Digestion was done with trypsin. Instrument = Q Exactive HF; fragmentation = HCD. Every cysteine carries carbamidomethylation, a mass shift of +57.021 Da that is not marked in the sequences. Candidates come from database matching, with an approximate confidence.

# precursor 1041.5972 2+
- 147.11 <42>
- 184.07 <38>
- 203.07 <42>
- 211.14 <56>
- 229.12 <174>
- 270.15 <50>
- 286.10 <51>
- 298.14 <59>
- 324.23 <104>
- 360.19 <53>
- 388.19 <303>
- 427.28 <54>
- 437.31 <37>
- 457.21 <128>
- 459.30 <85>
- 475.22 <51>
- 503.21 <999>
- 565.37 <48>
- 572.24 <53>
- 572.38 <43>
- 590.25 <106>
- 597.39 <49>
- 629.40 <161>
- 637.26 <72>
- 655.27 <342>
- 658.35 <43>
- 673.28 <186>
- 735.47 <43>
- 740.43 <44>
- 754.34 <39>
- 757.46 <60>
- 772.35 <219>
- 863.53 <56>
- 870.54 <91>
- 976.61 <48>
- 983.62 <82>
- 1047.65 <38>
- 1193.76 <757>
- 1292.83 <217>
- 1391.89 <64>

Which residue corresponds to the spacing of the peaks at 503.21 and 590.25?
The difference is 87.04, which corresponds to serine (S), residue mass 87.03.

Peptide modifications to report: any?
Affirmative: cyclisation to pyroglutamate on the N-terminus.

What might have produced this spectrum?
(-17.03)-QYLDSTVVPILLQGLGALAK
Match probability: 99%

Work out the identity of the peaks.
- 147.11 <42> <y1>
- 184.07 <38> <?>
- 203.07 <42> <internal-DS>
- 211.14 <56> <internal-PI>
- 229.12 <174> <internal-LD>
- 270.15 <50> <?>
- 286.10 <51> <?>
- 298.14 <59> <?>
- 324.23 <104> <internal-PIL>
- 360.19 <53> <a3>
- 388.19 <303> <b3>
- 427.28 <54> <?>
- 437.31 <37> <internal-PILL>
- 457.21 <128> <?>
- 459.30 <85> <y5>
- 475.22 <51> <a4>
- 503.21 <999> <b4>
- 565.37 <48> <internal-PILLQ>
- 572.24 <53> <b5-H2O>
- 572.38 <43> <y6>
- 590.25 <106> <b5>
- 597.39 <49> <y12^2>
- 629.40 <161> <y7>
- 637.26 <72> <?>
- 655.27 <342> <?>
- 658.35 <43> <?>
- 673.28 <186> <b6-H2O>
- 735.47 <43> <?>
- 740.43 <44> <y8-NH3>
- 754.34 <39> <?>
- 757.46 <60> <y8>
- 772.35 <219> <b7-H2O>
- 863.53 <56> <?>
- 870.54 <91> <y9>
- 976.61 <48> <?>
- 983.62 <82> <y10>
- 1047.65 <38> <?>
- 1193.76 <757> <y12>
- 1292.83 <217> <y13>
- 1391.89 <64> <y14>